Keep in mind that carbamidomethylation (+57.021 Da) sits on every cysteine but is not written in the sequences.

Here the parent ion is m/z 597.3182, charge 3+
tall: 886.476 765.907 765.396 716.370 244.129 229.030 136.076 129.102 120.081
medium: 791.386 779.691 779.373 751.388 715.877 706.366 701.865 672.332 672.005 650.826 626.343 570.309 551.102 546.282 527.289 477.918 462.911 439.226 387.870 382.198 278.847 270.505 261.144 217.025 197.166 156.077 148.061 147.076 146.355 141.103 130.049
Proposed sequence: KYFSQHLPRCLVIE 90%
PTMs: only the fixed ones
Monoisotopic mass: 1788.9345 Da
Matched intensity: 38%
Bond coverage: 6 of 13
Protein's organism: Homo sapiens
Measured neutral mass: 1788.933 Da
Residues the ladder does not order: K1-F3, S4-H6, P8-L11
Peak annotations:
120.08  F immonium
130.05  y1-18
136.08  Y immonium
148.06  y1
261.14  y2
439.23  b3
570.31  b9-18(2+)
626.34  int(PRCLV)
650.83  b10-17(2+)
715.88  b11(2+)
765.40  b12(2+)
791.39  b6
886.48  y7

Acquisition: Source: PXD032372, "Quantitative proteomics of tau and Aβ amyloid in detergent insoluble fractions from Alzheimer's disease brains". Organism: Homo sapiens. Sample conditions: material: frontal cortex; clinical group: Alzheimer's disease. Enzymatic digestion was performed using Lys-N. Tandem mass spectra were obtained on Orbitrap Eclipse by means of HCD fragmentation.